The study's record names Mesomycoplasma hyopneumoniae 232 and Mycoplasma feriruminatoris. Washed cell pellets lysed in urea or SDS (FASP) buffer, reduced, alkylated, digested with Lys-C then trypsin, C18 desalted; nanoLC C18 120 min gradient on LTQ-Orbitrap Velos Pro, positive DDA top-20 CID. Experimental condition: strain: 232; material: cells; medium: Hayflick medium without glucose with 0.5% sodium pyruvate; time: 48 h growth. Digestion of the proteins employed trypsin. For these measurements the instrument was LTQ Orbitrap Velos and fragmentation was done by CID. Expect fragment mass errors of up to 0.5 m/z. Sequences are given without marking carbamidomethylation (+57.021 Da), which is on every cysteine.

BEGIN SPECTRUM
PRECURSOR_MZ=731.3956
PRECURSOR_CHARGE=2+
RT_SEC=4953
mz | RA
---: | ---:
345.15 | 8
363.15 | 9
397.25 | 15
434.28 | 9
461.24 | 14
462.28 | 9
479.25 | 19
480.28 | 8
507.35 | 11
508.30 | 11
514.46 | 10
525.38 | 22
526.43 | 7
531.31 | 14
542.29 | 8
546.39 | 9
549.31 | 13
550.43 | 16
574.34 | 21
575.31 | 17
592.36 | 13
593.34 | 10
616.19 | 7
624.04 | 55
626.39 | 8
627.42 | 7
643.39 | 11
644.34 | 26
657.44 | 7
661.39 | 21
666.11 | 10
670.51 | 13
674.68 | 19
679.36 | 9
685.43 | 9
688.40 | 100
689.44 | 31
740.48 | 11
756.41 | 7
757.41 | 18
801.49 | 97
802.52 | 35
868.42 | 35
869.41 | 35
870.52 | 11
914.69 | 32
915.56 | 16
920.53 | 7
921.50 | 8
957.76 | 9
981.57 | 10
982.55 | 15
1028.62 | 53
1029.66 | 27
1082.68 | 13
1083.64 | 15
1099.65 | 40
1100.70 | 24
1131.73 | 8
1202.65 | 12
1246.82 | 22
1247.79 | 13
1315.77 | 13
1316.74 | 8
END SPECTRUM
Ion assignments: 397.25 is y3 +HIK | 525.38 is y4 +Q | 688.40 is y5 +Y | 801.49 is y6 +L | 914.69 is y7 +L | 1028.62 is y8 +N | 1099.65 is y9 +A | 550.43 is y9^2+ | 1246.82 is y10 +F | 624.04 is y10^2+ | 674.68 is y11^2+ +T | 363.15 is b3 +NTF | 434.28 is b4 +A | 661.39 is b6 +NL | 1202.65 is b10 | 1315.77 is b11 +I | 507.35 is y4-H2O | 1082.68 is y9-NH3 | 345.15 is b3-H2O | 531.31 is b5-NH3 | 643.39 is b6-H2O | 644.34 is b6-NH3 | 756.41 is b7-H2O | 757.41 is b7-NH3 | 920.53 is b8-NH3 | 526.43 is y4 iso1 | 689.44 is y5 iso1 | 802.52 is y6 iso1 | 915.56 is y7 iso1 | 1029.66 is y8 iso1 | 1100.70 is y9 iso1 | 1247.79 is y10 iso1 | 1316.74 is b11 iso1
Putative peptide: NTFANLLYQHIK
ID confidence: 0.99
Chemical formula: C68H104N18O18
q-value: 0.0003
Protein's organism: Mesomycoplasma hyopneumoniae